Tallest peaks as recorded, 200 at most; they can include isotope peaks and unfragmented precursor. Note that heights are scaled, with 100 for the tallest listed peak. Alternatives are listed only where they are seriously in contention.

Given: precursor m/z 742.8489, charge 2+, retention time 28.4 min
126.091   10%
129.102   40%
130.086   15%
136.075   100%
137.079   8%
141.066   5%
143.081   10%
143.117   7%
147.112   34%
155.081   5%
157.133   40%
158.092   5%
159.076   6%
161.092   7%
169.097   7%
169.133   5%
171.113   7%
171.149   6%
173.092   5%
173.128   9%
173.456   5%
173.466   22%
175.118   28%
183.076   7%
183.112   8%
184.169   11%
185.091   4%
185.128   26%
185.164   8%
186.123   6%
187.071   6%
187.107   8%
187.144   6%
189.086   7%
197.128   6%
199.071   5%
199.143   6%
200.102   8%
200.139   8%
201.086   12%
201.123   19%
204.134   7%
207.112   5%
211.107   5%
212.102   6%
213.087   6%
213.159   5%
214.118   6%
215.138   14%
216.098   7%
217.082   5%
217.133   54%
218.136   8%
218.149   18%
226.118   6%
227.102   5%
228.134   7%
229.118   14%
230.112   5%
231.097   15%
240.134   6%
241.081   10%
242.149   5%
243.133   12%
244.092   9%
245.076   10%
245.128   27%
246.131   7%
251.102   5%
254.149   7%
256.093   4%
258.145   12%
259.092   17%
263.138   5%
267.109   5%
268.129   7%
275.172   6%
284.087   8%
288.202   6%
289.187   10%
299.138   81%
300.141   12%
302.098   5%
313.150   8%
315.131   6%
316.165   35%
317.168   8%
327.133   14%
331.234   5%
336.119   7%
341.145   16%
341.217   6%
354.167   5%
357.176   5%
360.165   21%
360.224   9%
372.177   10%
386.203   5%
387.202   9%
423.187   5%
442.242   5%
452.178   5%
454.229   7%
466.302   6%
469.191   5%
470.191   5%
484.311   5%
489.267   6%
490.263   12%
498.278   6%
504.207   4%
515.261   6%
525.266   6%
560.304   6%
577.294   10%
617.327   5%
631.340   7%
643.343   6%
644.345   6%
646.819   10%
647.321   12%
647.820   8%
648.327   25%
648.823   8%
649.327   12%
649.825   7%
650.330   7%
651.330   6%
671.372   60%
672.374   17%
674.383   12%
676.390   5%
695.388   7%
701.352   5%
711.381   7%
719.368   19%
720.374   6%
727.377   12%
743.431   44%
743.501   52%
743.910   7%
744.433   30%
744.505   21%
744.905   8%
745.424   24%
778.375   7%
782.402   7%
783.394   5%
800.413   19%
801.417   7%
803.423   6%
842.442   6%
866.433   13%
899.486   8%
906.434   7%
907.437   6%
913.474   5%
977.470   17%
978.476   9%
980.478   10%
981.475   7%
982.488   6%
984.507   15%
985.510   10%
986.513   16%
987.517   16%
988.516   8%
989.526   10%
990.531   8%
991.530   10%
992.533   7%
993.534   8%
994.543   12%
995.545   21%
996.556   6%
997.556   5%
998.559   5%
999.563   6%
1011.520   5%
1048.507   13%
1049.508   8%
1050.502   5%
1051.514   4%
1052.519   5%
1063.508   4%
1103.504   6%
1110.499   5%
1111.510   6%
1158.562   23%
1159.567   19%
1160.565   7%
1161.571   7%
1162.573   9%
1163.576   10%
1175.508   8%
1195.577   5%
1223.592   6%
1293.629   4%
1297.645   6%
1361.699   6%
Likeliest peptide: YYGDSVEPGGEIAK (near certain, 99%)
Modifications: none; Formula: C66H97N15O24; Error: +0.1 ppm; Intensity explained: 28%; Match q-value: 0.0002; Measured neutral mass: 1483.683 Da; Order taken from the database: G3-D4, P8-E11
What each peak is: 136.08 Imm-Y, 299.14 a2, 671.37 y7, 129.10 y1-H2O, 147.11 y1, 1158.56 y12, 800.41 y8, 1159.57 y12 iso1, 201.12 y2-NH3, 218.15 y2, 672.37 y7 iso1, 986.51 y10, 987.52 y10 iso1, 341.15 EPGG internal, 130.09 y1-NH3, 327.13 b2, 300.14 a2 iso1, 244.09 GGE internal, 899.49 y9, 988.52 y10 iso2, 137.08 Imm-Y iso1, 200.14 y2-H2O, 1161.57 y12 iso3, 454.23 PGGEI internal, 782.40 y8-H2O, 801.42 y8 iso1, 336.12 YGD internal, 1160.57 y12 iso2, 525.27 PGGEIA internal, 212.10 PGG internal, 331.23 y3, 357.18 GGEI internal, 783.39 y8-NH3

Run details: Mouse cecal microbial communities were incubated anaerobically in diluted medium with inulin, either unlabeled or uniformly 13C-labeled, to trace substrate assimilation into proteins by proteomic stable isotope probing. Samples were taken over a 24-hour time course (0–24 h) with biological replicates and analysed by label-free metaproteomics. The sample was digested using trypsin. Spectra from Orbitrap Fusion, fragmentation method HCD.